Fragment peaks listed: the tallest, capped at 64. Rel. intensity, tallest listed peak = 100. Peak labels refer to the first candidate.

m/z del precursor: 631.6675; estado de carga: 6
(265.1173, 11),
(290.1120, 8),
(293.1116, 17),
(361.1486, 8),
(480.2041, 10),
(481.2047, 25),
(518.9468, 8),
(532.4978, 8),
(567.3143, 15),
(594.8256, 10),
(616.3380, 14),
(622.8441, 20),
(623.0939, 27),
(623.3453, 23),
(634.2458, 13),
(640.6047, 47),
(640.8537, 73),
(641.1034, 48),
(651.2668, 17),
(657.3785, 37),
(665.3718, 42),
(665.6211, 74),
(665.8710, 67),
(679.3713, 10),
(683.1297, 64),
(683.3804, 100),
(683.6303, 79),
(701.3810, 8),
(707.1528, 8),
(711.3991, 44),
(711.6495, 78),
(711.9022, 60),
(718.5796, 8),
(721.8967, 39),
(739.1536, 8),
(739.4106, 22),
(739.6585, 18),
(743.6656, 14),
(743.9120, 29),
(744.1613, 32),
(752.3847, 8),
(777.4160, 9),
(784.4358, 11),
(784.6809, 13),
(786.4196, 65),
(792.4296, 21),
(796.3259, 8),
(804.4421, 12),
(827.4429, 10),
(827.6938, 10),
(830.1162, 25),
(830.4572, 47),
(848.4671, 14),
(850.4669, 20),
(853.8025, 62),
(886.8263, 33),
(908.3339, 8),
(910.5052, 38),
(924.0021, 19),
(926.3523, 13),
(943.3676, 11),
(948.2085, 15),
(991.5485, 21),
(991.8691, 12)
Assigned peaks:
657.3785 → y12++
721.8967 → y13++
786.4196 → y14++
850.4669 → y15++
567.3143 → y15+++
924.0021 → y16++
616.3380 → y16+++
792.4296 → y20+++
830.1162 → y21+++
853.8025 → y22+++
886.8263 → y23+++
910.5052 → y24+++
480.2041 → b4
651.2668 → b6
943.3676 → b8
777.4160 → y14-H2O++
361.1486 → b3-H2O
634.2458 → b6-NH3
796.3259 → b7-H2O
926.3523 → b8-NH3
830.4572 → y21+++ M+1
Proposed peptide: YSQTGNYELAVALSRWVFKEEGVLRVGPVSHHR
Confidence in the match: 0.90
Chemical formula: C171H262N50O48
Theoretical neutral mass: 3783.9598 Da
Error: +0.4 ppm
Intensity explained: 30%
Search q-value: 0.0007
Protein match: Dolichyl-diphosphooligosaccharide--protein glycosyltransferase 48 kDa subunit (Ddost, O54734)
Location: 268-300
Taxon: Mus musculus
Stretches of unproven order: Y1-T4, G5-N6, Y7-E8, S14-V17, G22-R33

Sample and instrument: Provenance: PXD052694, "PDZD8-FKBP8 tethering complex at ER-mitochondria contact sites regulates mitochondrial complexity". Species sampled: Mus musculus. Sample conditions: strain: Neuro2a; material: cells; genotype: Pdzd8-V5-TurboID knock-in; treatment: biotin; dose: 50 µM; time: 30 min; medium: DMEM complete; extract: streptavidin-enriched biotinylated peptides. The protease used was trypsin. Instrument for these spectra: Q Exactive.